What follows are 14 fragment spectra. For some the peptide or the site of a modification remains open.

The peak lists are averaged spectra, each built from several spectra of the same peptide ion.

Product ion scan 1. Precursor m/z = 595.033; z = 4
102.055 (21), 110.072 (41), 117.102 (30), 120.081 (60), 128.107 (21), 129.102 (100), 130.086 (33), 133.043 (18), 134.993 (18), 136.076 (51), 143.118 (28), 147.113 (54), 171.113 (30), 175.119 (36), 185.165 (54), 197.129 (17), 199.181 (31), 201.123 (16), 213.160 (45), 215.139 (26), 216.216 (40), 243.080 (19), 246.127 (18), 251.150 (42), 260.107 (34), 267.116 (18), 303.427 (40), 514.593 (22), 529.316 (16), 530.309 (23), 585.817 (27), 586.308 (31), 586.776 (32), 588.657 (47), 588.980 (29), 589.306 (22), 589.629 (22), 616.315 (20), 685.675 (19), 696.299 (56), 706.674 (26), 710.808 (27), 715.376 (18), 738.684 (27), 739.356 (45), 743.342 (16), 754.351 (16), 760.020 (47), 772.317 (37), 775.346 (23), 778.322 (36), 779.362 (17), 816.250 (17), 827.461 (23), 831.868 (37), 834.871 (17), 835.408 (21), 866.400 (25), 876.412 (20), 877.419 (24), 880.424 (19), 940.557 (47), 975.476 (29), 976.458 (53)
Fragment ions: 147.113 = y1 +K; 779.362 = y7; 880.424 = y8 +T; 586.776 = y10++ +YE; 710.808 = y12++ +TM(+15.99); 831.868 = y14++ +IE; 706.674 = y18+++; 760.020 = y19+++ +C(+57.02); 260.107 = b2 +VC(+57.02); 616.315 = b5 +LDK; 715.376 = b6 +V; 129.102 = y1-H2O; 130.086 = y1-NH3; 201.123 = y2-NH3; 102.055 = Imm-E; 133.043 = Imm-C(cam); 136.076 = Imm-Y
Best candidate: VC(+57.02)LDKVIETM(+15.99)YETGKDM(+15.99)NAK, probability 0.99
Chemical formula: C99H165N25O36S3 | Explained intensity: 29% | Protein match: L-serine dehydratase 2 (sdaB, P30744) | Species: Escherichia coli

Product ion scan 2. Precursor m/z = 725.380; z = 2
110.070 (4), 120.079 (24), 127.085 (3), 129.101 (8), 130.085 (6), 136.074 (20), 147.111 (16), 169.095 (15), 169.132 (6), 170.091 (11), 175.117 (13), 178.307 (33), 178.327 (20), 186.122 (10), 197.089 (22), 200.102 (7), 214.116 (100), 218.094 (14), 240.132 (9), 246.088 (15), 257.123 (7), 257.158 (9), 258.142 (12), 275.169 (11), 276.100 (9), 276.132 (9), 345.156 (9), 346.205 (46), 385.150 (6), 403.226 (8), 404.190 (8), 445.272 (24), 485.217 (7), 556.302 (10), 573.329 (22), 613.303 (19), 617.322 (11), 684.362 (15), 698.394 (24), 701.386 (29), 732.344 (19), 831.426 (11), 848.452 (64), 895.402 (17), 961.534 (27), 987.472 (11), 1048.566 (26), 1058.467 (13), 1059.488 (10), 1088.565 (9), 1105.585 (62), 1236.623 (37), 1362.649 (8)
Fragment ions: 147.111 = y1 +K; 275.169 = y2 +Q; 346.205 = y3 +A; 445.272 = y4 +V; 573.329 = y5 +Q; 701.386 = y6 +Q; 848.452 = y7 +F; 961.534 = y8 +L; 1048.566 = y9 +S; 1105.585 = y10 +G; 1236.623 = y11 +M; 214.116 = b2 +VN; 345.156 = b3 +M; 129.101 = y1-H2O; 130.085 = y1-NH3; 257.158 = y2-H2O; 258.142 = y2-NH3; 556.302 = y5-NH3; 684.362 = y6-NH3; 831.426 = y7-NH3; 1088.565 = y10-NH3; 197.089 = b2-NH3; 385.150 = b4-NH3; 186.122 = a2; 200.102 = internal AQ; 218.094 = internal NM-CO; 246.088 = internal NM; 257.123 = internal QQ; 276.100 = internal MGS; 276.132 = internal FQ; 404.190 = internal FQQ; 120.079 = Imm-F
Best candidate: VNMGSLFQQVAQK, probability 0.99
Chemical formula: C63H104N18O19S | Explained intensity: 71% | Protein match: Chaperone protein Skp (skp, P0AEU7) | Species: Escherichia coli

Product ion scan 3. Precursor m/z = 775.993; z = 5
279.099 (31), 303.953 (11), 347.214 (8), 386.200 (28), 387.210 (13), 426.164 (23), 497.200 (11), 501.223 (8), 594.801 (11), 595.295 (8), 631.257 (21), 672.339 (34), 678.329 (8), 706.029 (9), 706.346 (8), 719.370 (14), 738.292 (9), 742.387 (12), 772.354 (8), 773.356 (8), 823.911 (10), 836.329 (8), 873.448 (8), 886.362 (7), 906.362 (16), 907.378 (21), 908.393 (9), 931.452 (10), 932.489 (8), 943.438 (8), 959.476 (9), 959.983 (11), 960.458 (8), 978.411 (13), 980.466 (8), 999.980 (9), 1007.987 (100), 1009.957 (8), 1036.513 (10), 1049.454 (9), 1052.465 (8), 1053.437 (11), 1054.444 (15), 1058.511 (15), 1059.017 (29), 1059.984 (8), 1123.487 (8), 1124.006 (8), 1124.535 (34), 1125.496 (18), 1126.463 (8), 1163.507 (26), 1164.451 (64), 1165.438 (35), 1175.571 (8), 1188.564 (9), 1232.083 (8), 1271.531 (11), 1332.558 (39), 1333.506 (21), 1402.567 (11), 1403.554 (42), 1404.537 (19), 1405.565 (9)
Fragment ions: 678.329 = y12++; 742.387 = y13++ +Q; 823.911 = y14++ +Y; 873.448 = y15++ +V; 959.476 = y17++ +GD; 1007.987 = y18++ +P; 672.339 = y18+++; 1058.511 = y19++ +T; 706.029 = y19+++; 1124.006 = y20++ +M; 932.489 = b8; 1188.564 = b11 +AAN; 594.801 = b11++; 931.452 = b17++; 1124.535 = y10-NH3; 999.980 = b19-NH3++; 595.295 = b11++ isotope; 959.983 = y17++ isotope; 1059.017 = y19++ isotope
Best candidate: VFSNDKIQAANIINTMTPGDVYQTLTTRHPSAESR, probability 0.90
Chemical formula: C166H267N49O56S | Explained intensity: 33% | Protein match: Membrane-bound lytic murein transglycosylase C (mltC, P0C066) | Species: Escherichia coli

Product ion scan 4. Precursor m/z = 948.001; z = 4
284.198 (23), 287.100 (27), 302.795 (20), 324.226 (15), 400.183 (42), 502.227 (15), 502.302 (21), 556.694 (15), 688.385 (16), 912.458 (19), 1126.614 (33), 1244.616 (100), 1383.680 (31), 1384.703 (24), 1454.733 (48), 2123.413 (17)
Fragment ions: 502.302 = y5; 688.385 = y6 +W; 1244.616 = y11; 1454.733 = y13 +PL; 284.198 = b3 +VAL; 1126.614 = b10; 324.226 = internal PLI
Best candidate: VALWAQTLGWPLIGDVLSQTGQPLPC(+57.02)ADLWLGNAK, probability 0.60 or other, probability 0.40

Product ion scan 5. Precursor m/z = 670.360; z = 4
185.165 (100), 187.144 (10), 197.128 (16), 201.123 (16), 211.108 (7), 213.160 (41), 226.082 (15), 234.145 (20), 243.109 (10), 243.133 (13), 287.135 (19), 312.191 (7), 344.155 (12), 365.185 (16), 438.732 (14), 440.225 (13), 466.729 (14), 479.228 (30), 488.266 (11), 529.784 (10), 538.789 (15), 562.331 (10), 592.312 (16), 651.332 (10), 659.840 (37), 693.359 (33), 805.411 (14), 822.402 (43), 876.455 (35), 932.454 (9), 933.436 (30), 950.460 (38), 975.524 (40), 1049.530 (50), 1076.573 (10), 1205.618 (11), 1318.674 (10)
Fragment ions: 234.145 = y2 +SK; 365.185 = y3 +M; 479.228 = y4 +N; 592.312 = y5 +L; 693.359 = y6 +T; 822.402 = y7 +E; 950.460 = y8 +Q; 1049.530 = y9 +V; 1205.618 = y11 +GV; 213.160 = b2 +VL; 932.454 = y8-H2O; 933.436 = y8-NH3; 466.729 = y8-H2O++; 185.165 = a2; 201.123 = internal VT; 243.109 = internal GQG; 287.135 = internal TGQ; 312.191 = internal PIT; 344.155 = internal TGQG; 562.331 = internal PITIH
Best candidate: VLPITIHGDAAVTGQGVVQETLNMSK, probability 0.90
Chemical formula: C116H196N32O38S | Explained intensity: 65% | Protein match: 2-oxoglutarate dehydrogenase E1 component (sucA, P0AFG3) | Species: Escherichia coli

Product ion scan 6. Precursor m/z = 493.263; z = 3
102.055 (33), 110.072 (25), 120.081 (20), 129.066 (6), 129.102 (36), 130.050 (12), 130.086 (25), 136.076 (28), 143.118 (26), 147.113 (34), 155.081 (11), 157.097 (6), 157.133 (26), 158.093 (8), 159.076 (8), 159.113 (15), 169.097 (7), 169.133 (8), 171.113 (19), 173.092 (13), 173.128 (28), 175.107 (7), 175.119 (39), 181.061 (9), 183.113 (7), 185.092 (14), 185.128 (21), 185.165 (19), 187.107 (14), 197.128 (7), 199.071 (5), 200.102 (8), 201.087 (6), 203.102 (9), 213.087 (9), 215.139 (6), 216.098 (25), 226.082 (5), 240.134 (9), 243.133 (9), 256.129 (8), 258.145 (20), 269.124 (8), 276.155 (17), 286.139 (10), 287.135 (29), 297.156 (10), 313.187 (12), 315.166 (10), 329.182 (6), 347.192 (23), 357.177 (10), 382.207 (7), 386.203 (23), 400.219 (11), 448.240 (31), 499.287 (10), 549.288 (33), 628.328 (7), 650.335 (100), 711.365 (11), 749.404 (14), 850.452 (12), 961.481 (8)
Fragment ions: 147.113 = y1 +K; 276.155 = y2 +E; 347.192 = y3 +A; 448.240 = y4 +T; 549.288 = y5 +T; 650.335 = y6 +T; 749.404 = y7 +V; 850.452 = y8 +T; 187.107 = b2 +VS; 315.166 = b3 +Q; 386.203 = b4 +A; 499.287 = b5 +L; 628.328 = b6 +E; 129.102 = y1-H2O; 130.086 = y1-NH3; 258.145 = y2-H2O; 329.182 = y3-H2O; 961.481 = y9-H2O; 169.097 = b2-H2O; 297.156 = b3-H2O; 711.365 = b7-H2O; 159.113 = a2; 155.081 = internal TA-H2O; 157.133 = internal AL-CO; 173.092 = internal TA; 175.107 = internal TT-CO; 185.092 = internal TT-H2O; 185.128 = internal AL; 200.102 = internal QA; 201.087 = internal AE; 203.102 = internal TT; 215.139 = internal LE-CO; 216.098 = internal SQ; 243.133 = internal LE; 269.124 = internal SQA-H2O; 287.135 = internal SQA; 313.187 = internal QAL; 400.219 = internal SQAL; 102.055 = Imm-E
Best candidate: VSQALETVTTTAEK, probability 0.99
Chemical formula: C62H108N16O25 | Explained intensity: 68% | Protein match: Inner membrane protein YhjD (yhjD, P37642) | Species: Escherichia coli

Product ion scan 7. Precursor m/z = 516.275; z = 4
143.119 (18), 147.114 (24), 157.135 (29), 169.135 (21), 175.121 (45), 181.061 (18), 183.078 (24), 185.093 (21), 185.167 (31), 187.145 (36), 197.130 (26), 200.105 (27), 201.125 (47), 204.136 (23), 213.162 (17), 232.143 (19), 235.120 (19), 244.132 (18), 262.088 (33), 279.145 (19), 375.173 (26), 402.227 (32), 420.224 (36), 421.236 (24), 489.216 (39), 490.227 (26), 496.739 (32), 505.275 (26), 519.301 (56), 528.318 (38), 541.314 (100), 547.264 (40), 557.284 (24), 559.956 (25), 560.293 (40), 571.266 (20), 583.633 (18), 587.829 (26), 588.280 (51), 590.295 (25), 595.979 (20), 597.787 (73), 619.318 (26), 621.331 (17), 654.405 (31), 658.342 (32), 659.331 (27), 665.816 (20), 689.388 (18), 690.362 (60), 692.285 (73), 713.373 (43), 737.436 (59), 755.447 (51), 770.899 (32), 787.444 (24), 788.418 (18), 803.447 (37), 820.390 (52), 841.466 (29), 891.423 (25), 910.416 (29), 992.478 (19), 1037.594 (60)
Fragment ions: 175.121 = y1 +R; 232.143 = y2 +G; 490.227 = y4 +EE; 692.285 = y6 +SD; 820.390 = y7 +K; 891.423 = y8 +A; 992.478 = y9 +T; 496.739 = y9++; 547.264 = y10++ +T; 597.787 = y11++ +T; 541.314 = b5; 654.405 = b6 +I; 755.447 = b7 +T; 737.436 = b7-H2O
Best candidate: VRGLDITITTTAKSDEEGR, probability 0.99
Chemical formula: C85H148N26O33 | Explained intensity: 31% | Protein match: Large ribosomal subunit protein uL5 (rplE, P62399) | Species: Escherichia coli

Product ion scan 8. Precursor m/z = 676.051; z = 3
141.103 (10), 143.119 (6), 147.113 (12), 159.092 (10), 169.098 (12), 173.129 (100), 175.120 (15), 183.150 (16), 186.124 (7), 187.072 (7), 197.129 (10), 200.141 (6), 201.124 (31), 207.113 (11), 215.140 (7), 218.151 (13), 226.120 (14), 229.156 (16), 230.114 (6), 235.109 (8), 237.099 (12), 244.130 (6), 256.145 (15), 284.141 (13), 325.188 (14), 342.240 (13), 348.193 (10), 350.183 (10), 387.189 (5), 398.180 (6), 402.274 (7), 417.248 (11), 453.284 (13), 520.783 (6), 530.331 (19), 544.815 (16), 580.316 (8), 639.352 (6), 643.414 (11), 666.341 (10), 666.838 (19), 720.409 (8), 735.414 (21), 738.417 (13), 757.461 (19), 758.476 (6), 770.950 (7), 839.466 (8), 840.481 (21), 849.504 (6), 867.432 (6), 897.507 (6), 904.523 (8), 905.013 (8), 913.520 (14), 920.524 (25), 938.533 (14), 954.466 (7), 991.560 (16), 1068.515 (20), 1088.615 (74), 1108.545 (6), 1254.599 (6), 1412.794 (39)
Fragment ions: 147.113 = y1 +K; 218.151 = y2 +A; 402.274 = y4 +AL; 530.331 = y6 +AG; 770.950 = y16++; 913.520 = y18++ +VW; 201.124 = b2 +TV; 200.141 = y2-H2O; 905.013 = y18-NH3++; 173.129 = a2; 226.120 = internal PGA; 325.188 = internal VPGA; 159.092 = Imm-W
Best candidate: TVVWVPGAYELPLAAGALAK, probability 0.90
Chemical formula: C97H152N22O25 | Explained intensity: 28% | Protein match: 6,7-dimethyl-8-ribityllumazine synthase (ribE, P61714) | Species: Escherichia coli

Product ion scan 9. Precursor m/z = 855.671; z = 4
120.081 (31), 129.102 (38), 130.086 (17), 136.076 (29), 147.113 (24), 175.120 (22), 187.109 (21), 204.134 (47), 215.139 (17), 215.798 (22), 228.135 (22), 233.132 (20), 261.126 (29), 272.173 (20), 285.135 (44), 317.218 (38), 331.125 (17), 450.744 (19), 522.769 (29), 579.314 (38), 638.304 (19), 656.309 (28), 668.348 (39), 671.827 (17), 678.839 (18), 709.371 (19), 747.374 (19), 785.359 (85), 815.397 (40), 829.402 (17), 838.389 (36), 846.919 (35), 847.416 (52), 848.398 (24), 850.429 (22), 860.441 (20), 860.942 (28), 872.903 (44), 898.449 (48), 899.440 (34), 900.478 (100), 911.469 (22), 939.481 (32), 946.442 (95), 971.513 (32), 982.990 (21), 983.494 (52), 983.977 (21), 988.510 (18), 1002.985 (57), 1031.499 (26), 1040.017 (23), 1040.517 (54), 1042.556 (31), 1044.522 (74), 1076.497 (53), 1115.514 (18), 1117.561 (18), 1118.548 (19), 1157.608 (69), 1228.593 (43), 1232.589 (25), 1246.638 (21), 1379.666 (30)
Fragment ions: 147.113 = y1 +K; 900.478 = y8; 450.744 = y8++; 971.513 = y9 +A; 1042.556 = y10 +A; 1157.608 = y11 +D; 1228.593 = y12 +A; 678.839 = y14++ +GA; 815.397 = y17++ +SAD; 872.903 = y18++ +D; 946.442 = y19++ +F; 1002.985 = y20++ +I; 187.109 = b2 +VS; 829.402 = b8; 939.481 = b18++; 129.102 = y1-H2O; 130.086 = y1-NH3; 1040.517 = b11-H2O; 331.125 = internal SADG; 120.081 = Imm-F
Best candidate: VSVGDKN(+0.98)QTGALIMIFDSADGAADAAPAQAEEKK, probability 0.90
Chemical formula: C145H235N39O54S | Explained intensity: 37%

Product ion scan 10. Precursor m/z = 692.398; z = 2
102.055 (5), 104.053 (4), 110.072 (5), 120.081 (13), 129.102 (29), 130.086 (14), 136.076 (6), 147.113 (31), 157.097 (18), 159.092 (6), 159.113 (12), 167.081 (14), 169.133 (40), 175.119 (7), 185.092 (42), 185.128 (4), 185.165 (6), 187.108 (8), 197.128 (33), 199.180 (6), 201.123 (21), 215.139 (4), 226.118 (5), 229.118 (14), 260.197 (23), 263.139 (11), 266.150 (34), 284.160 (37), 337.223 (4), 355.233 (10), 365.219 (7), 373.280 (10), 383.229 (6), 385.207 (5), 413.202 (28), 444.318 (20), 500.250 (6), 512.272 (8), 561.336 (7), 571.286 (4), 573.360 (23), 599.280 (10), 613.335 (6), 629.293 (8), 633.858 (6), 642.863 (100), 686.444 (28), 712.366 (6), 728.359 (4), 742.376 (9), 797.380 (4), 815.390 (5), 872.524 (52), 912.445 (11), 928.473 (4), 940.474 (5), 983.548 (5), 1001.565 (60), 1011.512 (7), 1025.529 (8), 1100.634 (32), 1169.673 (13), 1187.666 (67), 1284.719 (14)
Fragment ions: 147.113 = y1 +K; 260.197 = y2 +L; 373.280 = y3 +L; 444.318 = y4 +A; 573.360 = y5 +E; 686.444 = y6 +I; 872.524 = y7 +W; 1001.565 = y8 +E; 1100.634 = y9 +V; 1187.666 = y10 +S; 1284.719 = y11 +P; 642.863 = y11++; 197.128 = b2 +VP; 284.160 = b3 +S; 383.229 = b4 +V; 512.272 = b5 +E; 940.474 = b8 +WIE; 1011.512 = b9 +A; 129.102 = y1-H2O; 130.086 = y1-NH3; 983.548 = y8-H2O; 633.858 = y11-H2O++; 266.150 = b3-H2O; 365.219 = b4-H2O; 169.133 = a2; 355.233 = a4; 157.097 = internal PS-CO; 159.113 = internal SV-CO; 167.081 = internal PS-H2O; 185.092 = internal PS; 185.128 = internal AL; 187.108 = internal SV; 201.123 = internal VE-CO; 229.118 = internal VE; 413.202 = internal PSVE; 500.250 = internal WIEA; 599.280 = internal PSVEW; 712.366 = internal PSVEWI; 102.055 = Imm-E; 159.092 = Imm-W
Best candidate: VPSVEWIEALLK, probability 0.99
Chemical formula: C66H106N14O18 | Explained intensity: 85% | Protein match: 5-methyltetrahydropteroyltriglutamate--homocysteine methyltransferase (metE, P25665) | Species: Escherichia coli

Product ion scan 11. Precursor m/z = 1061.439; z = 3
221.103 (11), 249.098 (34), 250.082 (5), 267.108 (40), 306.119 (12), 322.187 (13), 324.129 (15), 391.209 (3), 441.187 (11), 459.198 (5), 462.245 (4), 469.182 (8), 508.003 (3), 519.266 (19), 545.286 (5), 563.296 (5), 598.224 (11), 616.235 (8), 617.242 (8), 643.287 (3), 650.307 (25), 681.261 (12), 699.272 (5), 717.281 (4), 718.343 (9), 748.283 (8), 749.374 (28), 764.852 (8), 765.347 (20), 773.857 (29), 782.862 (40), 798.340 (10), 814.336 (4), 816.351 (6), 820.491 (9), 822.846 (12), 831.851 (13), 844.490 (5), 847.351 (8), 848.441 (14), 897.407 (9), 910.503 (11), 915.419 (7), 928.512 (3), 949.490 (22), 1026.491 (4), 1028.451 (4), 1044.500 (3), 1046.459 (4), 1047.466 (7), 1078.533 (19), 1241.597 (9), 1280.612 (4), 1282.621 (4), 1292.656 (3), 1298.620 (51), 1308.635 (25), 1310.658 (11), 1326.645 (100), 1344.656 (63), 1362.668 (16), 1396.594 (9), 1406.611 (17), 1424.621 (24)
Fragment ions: 322.187 = y2 +FR; 617.242 = y5 +GAS(+79.97); 748.283 = y6 +M; 847.351 = y7 +V; 1047.466 = y9 +TV; 1396.594 = y12 +GYE; 831.851 = y14++ +EH; 391.209 = y3-H3PO4; 462.245 = y4-H3PO4; 519.266 = y5-H3PO4; 650.307 = y6-H3PO4; 749.374 = y7-H3PO4; 848.441 = y8-H3PO4; 949.490 = y9-H3PO4; 1078.533 = y10-H3PO4; 1241.597 = y11-H3PO4; 1298.620 = y12-H3PO4; 718.343 = y13-H3PO4++; 782.862 = y14-H3PO4++; 822.846 = y14-H2O++; 306.119 = internal EHG-H2O; 324.129 = internal EHG
Best candidate: VSVS(+79.97)EIY(+79.97)QYYKEHGYETVVMGAS(+79.97)FR, probability 0.15 or VS(+79.97)VSEIY(+79.97)QYYKEHGYETVVMGAS(+79.97)FR, probability 0.15 or VS(+79.97)VS(+79.97)EIYQYYKEHGYETVVMGAS(+79.97)FR, probability 0.15 or VSVS(+79.97)EIYQY(+79.97)YKEHGYETVVMGAS(+79.97)FR, probability 0.10 or other, probability 0.45
The fragments leave the site open.

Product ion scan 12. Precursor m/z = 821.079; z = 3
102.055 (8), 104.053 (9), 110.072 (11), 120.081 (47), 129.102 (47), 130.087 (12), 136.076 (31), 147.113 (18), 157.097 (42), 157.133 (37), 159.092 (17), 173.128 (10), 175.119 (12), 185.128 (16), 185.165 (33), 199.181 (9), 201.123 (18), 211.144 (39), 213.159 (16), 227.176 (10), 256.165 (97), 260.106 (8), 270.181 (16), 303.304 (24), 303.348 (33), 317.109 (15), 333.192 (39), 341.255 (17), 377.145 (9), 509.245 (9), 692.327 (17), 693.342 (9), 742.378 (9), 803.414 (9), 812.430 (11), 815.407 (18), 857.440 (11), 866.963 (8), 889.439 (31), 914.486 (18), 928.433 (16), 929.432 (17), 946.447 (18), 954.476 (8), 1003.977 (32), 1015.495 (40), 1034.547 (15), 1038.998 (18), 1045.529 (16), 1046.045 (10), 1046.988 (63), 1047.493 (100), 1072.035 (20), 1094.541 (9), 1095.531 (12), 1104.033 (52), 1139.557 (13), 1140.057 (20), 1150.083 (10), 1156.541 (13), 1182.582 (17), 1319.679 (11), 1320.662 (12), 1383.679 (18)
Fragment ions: 147.113 = y1 +K; 333.192 = y2 +W; 928.433 = y6; 1156.541 = y8 +LD; 1383.679 = y10 +NL; 815.407 = y12++ +FV; 946.447 = y14++ +DF; 1046.988 = y16++ +SN; 157.097 = b2 +VG; 256.165 = b3 +V; 130.087 = y1-NH3; 1319.679 = y10-CH4SO; 129.102 = a2; 270.181 = internal GVL; 317.109 = internal SND; 377.145 = internal NDF; 509.245 = internal DFFV; 102.055 = Imm-E; 104.053 = Imm-M; 120.081 = Imm-F; 136.076 = Imm-Y; 159.092 = Imm-W; 929.432 = y6 isotope; 1047.493 = y16++ isotope; 1320.662 = y10-CH4SO isotope
Best candidate: VGVLSNDFFVNLLDM(+15.99)RYEWK, probability 0.99
Chemical formula: C114H169N27O32S | Explained intensity: 50% | Protein match: Catalase-peroxidase (katG, P13029) | Species: Escherichia coli

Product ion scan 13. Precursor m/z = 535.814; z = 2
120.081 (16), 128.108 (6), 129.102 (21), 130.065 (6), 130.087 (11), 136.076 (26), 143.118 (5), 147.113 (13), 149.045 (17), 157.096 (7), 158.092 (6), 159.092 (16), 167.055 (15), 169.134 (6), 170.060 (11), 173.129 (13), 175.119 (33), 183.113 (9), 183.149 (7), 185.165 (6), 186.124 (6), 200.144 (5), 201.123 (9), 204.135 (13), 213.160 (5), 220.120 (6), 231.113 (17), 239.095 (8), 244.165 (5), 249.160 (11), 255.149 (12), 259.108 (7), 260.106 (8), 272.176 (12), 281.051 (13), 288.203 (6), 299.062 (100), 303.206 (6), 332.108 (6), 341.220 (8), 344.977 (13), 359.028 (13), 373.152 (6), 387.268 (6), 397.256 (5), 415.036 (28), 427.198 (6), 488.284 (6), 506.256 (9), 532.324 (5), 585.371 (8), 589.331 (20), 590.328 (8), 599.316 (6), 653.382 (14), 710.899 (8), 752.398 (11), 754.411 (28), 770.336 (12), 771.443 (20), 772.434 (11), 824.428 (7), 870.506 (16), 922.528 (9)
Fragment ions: 175.119 = y1 +R; 288.203 = y2 +I; 387.268 = y3 +V; 585.371 = y5 +TP; 771.443 = y7 +GE; 870.506 = y8 +V; 201.123 = b2 +VT; 158.092 = y1-NH3; 754.411 = y7-NH3; 183.113 = b2-H2O; 173.129 = a2; 772.434 = y7 isotope
Best candidate: VTVGETPVIR, probability 0.99
Chemical formula: C47H83N13O15 | Explained intensity: 21% | Protein match: PTS system glucose-specific EIIA component (crr, P69783) | Species: Escherichia coli

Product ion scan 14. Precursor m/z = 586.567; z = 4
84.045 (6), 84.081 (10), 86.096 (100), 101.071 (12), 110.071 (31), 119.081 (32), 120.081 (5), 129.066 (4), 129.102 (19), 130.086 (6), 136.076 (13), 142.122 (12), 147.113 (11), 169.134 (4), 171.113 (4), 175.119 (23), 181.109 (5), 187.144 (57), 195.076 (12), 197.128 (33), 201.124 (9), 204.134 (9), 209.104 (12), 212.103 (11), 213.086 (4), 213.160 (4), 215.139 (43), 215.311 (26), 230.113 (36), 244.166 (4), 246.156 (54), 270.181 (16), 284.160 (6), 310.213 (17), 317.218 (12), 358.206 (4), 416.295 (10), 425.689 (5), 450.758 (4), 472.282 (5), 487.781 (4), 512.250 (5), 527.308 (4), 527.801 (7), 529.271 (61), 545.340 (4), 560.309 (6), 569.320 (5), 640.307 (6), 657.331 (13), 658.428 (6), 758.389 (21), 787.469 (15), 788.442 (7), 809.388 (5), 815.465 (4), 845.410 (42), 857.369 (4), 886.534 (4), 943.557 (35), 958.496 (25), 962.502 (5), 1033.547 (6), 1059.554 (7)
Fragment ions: 147.113 = y1 +K; 416.295 = y3 +IR; 545.340 = y4 +E; 658.428 = y5 +L; 787.469 = y6 +E; 886.534 = y7 +V; 943.557 = y8 +G; 472.282 = y8++; 171.113 = b2 +VA; 129.102 = y1-H2O; 130.086 = y1-NH3; 527.308 = y9-H2O++; 527.801 = y9-NH3++; 358.206 = internal KTQ; 84.045 = Imm-E-H2O; 84.081 = Imm-K-NH3; 86.096 = Imm-L/I; 101.071 = Imm-Q
Best candidate: VAGQGVQSAMNKTQGVELEIRK, probability 0.90
Chemical formula: C98H171N31O33S | Explained intensity: 26% | Protein match: Outer membrane lipoprotein SlyB (slyB, P0A905) | Species: Escherichia coli

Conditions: Taxon: Escherichia coli. Method used for fragmentation: HCD.